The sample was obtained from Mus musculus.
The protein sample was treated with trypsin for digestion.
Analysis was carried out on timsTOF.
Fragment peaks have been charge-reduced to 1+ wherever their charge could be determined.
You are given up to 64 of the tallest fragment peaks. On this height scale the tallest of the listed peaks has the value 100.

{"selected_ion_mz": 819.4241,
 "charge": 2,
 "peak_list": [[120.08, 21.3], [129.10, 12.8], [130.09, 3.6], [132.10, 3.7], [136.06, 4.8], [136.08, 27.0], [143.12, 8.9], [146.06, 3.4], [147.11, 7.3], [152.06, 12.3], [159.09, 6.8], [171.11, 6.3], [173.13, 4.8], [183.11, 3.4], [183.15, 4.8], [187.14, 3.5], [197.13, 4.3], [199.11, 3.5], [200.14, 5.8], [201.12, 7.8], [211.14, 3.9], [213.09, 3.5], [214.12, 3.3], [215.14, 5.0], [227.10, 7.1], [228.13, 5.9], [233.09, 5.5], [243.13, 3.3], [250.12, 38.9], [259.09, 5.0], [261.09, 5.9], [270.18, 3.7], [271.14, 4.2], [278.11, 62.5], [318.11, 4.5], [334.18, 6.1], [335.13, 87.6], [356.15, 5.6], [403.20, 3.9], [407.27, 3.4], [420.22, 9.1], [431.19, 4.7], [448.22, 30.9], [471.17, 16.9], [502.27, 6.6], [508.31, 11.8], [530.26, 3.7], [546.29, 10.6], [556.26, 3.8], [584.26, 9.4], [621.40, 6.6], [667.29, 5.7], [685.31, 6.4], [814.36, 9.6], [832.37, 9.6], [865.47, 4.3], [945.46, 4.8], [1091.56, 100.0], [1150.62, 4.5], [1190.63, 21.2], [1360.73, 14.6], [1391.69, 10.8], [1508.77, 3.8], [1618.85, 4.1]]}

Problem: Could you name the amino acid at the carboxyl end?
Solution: Residue: lysine (K).

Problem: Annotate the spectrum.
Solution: 120.08 = F immonium | 129.10 = y_1-H2O | 130.09 = y_1-NH3 | 136.08 = Y immonium | 143.12 = GL-CO internal | 147.11 = y_1 | 171.11 = GL internal | 187.14 = IT-CO internal | 197.13 = VP internal | 199.11 = PE-CO internal | 215.14 = IT internal | 227.10 = PE internal | 250.12 = a_2 | 259.09 = EE internal | 261.09 = b_2-NH3 | 270.18 = GLV internal | 278.11 = b_2 | 318.11 = b_3-NH3 | 334.18 = YGL internal | 335.13 = b_3 | 356.15 = PEE internal | 407.27 = y_3 | 420.22 = a_4 | 431.19 = b_4-NH3 | 448.22 = b_4 | 471.17 = PEED internal | 508.31 = y_4 | 530.26 = b_5-NH3 | 546.29 = y_9²⁺ | 584.26 = PEEDI internal | 621.40 = y_5 | 685.31 = PEEDIT internal | 865.47 = y_7 | 1091.56 = y_9 | 1190.63 = y_10 | 1360.73 = y_12

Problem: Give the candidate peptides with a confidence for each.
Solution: NYGLVPEEDITFIK
Confidence: 0.99

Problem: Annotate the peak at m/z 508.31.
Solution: Peak m/z 508.31 -> y_4: the last 4 residues (TFIK), charge 1+.

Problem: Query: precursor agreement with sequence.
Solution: Compared with the calculated m/z (819.4247), the error amounts to -0.7 ppm.

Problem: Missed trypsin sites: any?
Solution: There are none.